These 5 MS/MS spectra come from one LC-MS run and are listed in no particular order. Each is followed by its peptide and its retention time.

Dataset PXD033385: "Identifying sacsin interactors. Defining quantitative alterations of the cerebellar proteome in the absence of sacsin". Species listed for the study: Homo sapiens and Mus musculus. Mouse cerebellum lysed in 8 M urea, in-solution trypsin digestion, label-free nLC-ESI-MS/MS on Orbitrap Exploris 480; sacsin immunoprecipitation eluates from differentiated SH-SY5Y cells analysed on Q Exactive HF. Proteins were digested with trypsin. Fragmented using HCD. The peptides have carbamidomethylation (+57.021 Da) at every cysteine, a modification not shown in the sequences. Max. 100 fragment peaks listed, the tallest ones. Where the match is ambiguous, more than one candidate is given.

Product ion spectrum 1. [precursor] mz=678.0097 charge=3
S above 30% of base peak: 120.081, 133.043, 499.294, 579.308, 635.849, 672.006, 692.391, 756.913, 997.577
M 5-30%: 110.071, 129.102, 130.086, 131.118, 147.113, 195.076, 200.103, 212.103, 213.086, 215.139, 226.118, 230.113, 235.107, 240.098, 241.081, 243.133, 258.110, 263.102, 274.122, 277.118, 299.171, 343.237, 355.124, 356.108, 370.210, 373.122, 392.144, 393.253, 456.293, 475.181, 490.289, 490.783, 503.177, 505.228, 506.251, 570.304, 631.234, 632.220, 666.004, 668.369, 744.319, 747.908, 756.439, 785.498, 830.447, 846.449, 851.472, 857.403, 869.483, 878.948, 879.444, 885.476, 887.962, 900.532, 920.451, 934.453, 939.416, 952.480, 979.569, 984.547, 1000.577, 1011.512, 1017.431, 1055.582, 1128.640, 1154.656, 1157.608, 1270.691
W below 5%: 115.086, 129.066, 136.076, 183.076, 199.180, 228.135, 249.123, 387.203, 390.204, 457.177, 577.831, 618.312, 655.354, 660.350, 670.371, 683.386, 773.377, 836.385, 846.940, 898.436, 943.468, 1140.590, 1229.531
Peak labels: [(147.11, "y1"), (343.24, "y3"), (785.50, "y7"), (393.25, "y7++"), (900.53, "y8"), (997.58, "y9"), (499.29, "y9++"), (1157.61, "y10"), (579.31, "y10++"), (1270.69, "y11"), (635.85, "y11++"), (692.39, "y12++"), (756.91, "y13++"), (830.45, "y14++"), (887.96, "y15++"), (952.48, "y16++"), (258.11, "b2"), (129.10, "y1-H2O"), (130.09, "y1-NH3"), (979.57, "y9-H2O"), (490.29, "y9-H2O++"), (490.78, "y9-NH3++"), (1140.59, "y10-NH3"), (570.30, "y10-H2O++"), (683.39, "y12-H2O++"), (747.91, "y13-H2O++"), (878.95, "y15-H2O++"), (879.44, "y15-NH3++"), (240.10, "b2-H2O"), (241.08, "b2-NH3"), (355.12, "b3-H2O"), (356.11, "b3-NH3"), (503.18, "b4-NH3"), (631.23, "b5-H2O"), (632.22, "b5-NH3"), (744.32, "b6-H2O"), (857.40, "b7-H2O"), (1017.43, "b8-H2O"), (836.39, "b14-H2O++"), (934.45, "b16-H2O++"), (230.11, "a2"), (672.01, "precursor-H2O+++"), (213.09, "internal-PD"), (215.14, "internal-EL-CO"), (235.11, "internal-DF-CO"), (243.13, "internal-EL"), (249.12, "internal-FE-CO"), (263.10, "internal-DF"), (274.12, "internal-LC"), (277.12, "internal-FE"), (387.20, "internal-LLC"), (390.20, "internal-FEL"), (392.14, "internal-EDF"), (505.23, "internal-DFEL"), (655.35, "internal-PDGTRK"), (120.08, "Imm-F"), (133.04, "Imm-C(cam)")]
Likeliest peptide: QEDFELLCPDGTRKPVK (99%)
Recorded at 36.9 min

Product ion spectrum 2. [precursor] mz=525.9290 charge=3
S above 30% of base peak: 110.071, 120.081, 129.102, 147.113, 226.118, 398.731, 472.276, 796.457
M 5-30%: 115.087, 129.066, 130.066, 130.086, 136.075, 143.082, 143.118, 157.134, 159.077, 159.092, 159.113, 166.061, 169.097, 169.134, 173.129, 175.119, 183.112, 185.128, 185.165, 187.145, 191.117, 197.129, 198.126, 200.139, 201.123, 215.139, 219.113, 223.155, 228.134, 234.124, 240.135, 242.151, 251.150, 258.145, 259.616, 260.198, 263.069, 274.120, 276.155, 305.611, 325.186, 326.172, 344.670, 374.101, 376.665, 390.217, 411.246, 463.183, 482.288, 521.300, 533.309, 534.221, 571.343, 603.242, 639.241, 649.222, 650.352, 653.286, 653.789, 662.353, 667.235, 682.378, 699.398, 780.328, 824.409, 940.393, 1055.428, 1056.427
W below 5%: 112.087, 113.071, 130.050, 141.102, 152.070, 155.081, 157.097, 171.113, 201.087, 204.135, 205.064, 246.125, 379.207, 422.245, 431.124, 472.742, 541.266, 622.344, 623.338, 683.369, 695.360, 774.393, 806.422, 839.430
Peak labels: [(147.11, "y1"), (276.16, "y2"), (472.28, "y4"), (571.34, "y5"), (699.40, "y6"), (796.46, "y7"), (398.73, "y7++"), (219.11, "b2"), (463.18, "b4"), (667.24, "b6"), (780.33, "b7"), (129.10, "y1-H2O"), (130.09, "y1-NH3"), (258.15, "y2-H2O"), (130.07, "y2-NH3++"), (682.38, "y6-NH3"), (390.22, "y7-NH3++"), (603.24, "b6-CH4SO"), (649.22, "b6-H2O"), (191.12, "a2"), (639.24, "a6"), (143.12, "internal-GI-CO"), (169.13, "internal-VP-CO"), (171.11, "internal-GI"), (197.13, "internal-VP"), (200.14, "internal-QV-CO"), (201.09, "internal-AE"), (205.06, "internal-M(+15.99)G"), (226.12, "internal-PQ"), (228.13, "internal-QV"), (263.07, "internal-DM(+15.99)"), (325.19, "internal-PQV"), (326.17, "internal-PVE"), (650.35, "internal-PQVPVE"), (120.08, "Imm-F")]
Likeliest peptide: FAEDM(+15.99)GIPQVPVEK (99%)
Recorded at 53.3 min

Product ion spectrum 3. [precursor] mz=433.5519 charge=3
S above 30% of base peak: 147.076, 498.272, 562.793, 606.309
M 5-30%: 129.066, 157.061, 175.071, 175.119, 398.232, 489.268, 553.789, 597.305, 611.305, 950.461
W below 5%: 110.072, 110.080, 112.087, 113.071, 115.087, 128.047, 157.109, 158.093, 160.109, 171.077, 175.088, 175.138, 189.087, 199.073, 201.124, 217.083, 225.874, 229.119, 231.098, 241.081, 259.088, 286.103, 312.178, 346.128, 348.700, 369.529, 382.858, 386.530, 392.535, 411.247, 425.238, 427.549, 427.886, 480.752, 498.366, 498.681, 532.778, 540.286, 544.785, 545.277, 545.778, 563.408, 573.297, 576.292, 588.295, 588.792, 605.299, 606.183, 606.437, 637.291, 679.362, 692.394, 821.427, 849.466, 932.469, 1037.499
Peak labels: [(175.12, "y1"), (312.18, "y2"), (411.25, "y3"), (540.29, "y4"), (348.70, "y5++"), (398.23, "y6++"), (498.27, "y8++"), (562.79, "y9++"), (606.31, "y10++"), (175.07, "b2"), (157.11, "y1-H2O"), (158.09, "y1-NH3"), (679.36, "y5-NH3"), (849.47, "y7-NH3"), (425.24, "y7-NH3++"), (489.27, "y8-H2O++"), (553.79, "y9-H2O++"), (597.31, "y10-H2O++"), (157.06, "b2-H2O"), (286.10, "b3-H2O"), (147.08, "a2"), (427.55, "precursor-H2O+++"), (189.09, "internal-SE-CO"), (199.07, "internal-SE-H2O"), (201.12, "internal-EV-CO"), (217.08, "internal-SE"), (229.12, "internal-EV"), (110.07, "Imm-H"), (112.09, "Imm-R-NH3"), (427.89, "precursor-H2O+++ isotope")]
Likeliest peptide: SSEEAVREVHR (99%)
Recorded at 13.1 min

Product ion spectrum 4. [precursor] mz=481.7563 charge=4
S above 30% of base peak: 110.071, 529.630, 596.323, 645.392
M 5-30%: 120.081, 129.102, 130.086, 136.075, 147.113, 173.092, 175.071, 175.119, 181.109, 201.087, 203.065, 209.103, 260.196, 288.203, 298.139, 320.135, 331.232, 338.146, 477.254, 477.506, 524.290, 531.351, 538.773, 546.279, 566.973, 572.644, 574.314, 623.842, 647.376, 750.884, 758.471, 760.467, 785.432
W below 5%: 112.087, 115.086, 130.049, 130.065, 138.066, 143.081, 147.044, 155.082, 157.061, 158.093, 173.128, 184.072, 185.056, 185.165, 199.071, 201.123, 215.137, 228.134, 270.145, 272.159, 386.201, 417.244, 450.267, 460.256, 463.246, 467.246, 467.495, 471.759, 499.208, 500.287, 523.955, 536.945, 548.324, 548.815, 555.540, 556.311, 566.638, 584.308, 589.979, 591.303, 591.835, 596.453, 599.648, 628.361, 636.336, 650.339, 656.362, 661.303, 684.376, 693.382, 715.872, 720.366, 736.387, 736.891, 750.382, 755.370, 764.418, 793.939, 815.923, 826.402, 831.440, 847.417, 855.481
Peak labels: [(175.12, "y1"), (288.20, "y2"), (417.24, "y3"), (574.31, "y9++"), (623.84, "y10++"), (793.94, "y13++"), (529.63, "y13+++"), (572.64, "y14+++"), (596.32, "y15+++"), (209.10, "b2"), (338.15, "b3"), (538.77, "b10++"), (546.28, "b14+++"), (158.09, "y1-NH3"), (684.38, "y5-NH3"), (831.44, "y6-NH3"), (693.38, "y11-NH3++"), (785.43, "y13-NH3++"), (320.14, "b3-H2O"), (661.30, "b6-NH3"), (181.11, "a2"), (477.25, "precursor-H2O++++"), (477.51, "precursor-NH3++++"), (173.09, "internal-AE-CO"), (201.09, "internal-AE"), (298.14, "internal-AEP"), (110.07, "Imm-H"), (112.09, "Imm-R-NH3"), (120.08, "Imm-F")]
Likeliest peptide: HAEPSRVGELFQRELR (98%)
Probable second peptide in the scan: DSLNSIALK, 2+, precursor 480.77. Ions: y1 147.11, b2 203.07, y2 260.20, y3 331.23, y5 531.35, y6 645.39, y7 758.47
Recorded at 36.0 min

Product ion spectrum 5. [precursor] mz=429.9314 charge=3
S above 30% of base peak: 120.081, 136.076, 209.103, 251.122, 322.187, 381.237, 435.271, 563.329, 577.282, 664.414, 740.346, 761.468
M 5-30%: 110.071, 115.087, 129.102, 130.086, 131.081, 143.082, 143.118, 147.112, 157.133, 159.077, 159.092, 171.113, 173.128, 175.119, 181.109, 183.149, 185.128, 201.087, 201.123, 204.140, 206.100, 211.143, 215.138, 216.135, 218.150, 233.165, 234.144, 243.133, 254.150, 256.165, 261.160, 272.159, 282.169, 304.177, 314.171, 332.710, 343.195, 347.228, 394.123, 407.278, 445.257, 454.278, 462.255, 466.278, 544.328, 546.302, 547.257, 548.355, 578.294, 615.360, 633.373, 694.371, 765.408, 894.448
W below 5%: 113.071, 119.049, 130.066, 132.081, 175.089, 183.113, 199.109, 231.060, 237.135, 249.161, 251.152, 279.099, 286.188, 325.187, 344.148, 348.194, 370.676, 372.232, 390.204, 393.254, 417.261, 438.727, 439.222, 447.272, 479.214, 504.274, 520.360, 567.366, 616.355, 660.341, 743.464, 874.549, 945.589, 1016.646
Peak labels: [(147.11, "y1"), (218.15, "y2"), (454.28, "y4"), (567.37, "y5"), (664.41, "y6"), (332.71, "y6++"), (761.47, "y7"), (381.24, "y7++"), (874.55, "y8"), (945.59, "y9"), (159.08, "b2"), (272.16, "b3"), (343.20, "b4"), (129.10, "y1-H2O"), (130.09, "y1-NH3"), (201.12, "y2-NH3"), (254.15, "b3-H2O"), (325.19, "b4-H2O"), (131.08, "a2"), (256.17, "internal-LAA"), (445.26, "internal-PPLH"), (447.27, "internal-PLHV"), (544.33, "internal-PPLHV"), (615.36, "internal-PPLHVA"), (110.07, "Imm-H")]
Likeliest peptide: ASLAALPPLHVAK (99%)
Probable second peptide in the scan: HALIIYDDLSK, 3+, precursor 429.90. Ions: b2 209.10, y2 234.14, b3 322.19, y3 347.23, b4 435.27, y4 462.26, b5 548.36, y5 577.28, y6 740.35
Recorded at 42.8 min